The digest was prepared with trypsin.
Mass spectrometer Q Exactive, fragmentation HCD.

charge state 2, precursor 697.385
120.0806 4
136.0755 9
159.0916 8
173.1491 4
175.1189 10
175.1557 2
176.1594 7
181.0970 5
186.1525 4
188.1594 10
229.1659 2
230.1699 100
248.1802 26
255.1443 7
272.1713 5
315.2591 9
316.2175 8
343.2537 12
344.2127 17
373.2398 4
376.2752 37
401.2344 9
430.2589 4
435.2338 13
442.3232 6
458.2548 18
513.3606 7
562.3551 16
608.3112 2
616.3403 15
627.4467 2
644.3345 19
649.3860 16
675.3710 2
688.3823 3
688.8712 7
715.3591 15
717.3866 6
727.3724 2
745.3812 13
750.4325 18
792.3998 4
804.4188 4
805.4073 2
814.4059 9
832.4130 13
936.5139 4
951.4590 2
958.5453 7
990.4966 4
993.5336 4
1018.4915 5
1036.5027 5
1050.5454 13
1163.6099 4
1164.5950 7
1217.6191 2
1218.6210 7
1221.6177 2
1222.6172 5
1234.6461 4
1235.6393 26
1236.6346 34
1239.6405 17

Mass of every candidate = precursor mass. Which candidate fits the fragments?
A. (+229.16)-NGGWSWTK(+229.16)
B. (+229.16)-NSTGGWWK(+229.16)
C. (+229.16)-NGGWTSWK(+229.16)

Best fit: C
For the b and y ions, the match counts are 10 for A, 6 for B and 14 for C.

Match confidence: 0.99
Assigned peaks:
m/z 376.28: y(1) +K(+229.16)
m/z 562.36: y(2) +W
m/z 649.39: y(3) +S
m/z 750.43: y(4) +T
m/z 936.51: y(5) +W
m/z 993.53: y(6) +G
m/z 1050.55: y(7) +G
m/z 344.21: b(1) +(+229.16)-N
m/z 401.23: b(2) +G
m/z 458.25: b(3) +G
m/z 644.33: b(4) +W
m/z 745.38: b(5) +T
m/z 832.41: b(6) +S
m/z 1018.49: b(7) +W
m/z 727.37: b(5)-H2O
m/z 814.41: b(6)-H2O
m/z 316.22: a(1)
m/z 373.24: a(2)
m/z 430.26: a(3)
m/z 616.34: a(4)
m/z 717.39: a(5)
m/z 804.42: a(6)
m/z 990.50: a(7)
m/z 688.38: prec-H2O 2+
m/z 688.87: prec-NH3 2+
m/z 159.09: immonium W
m/z 230.17: cleaved tag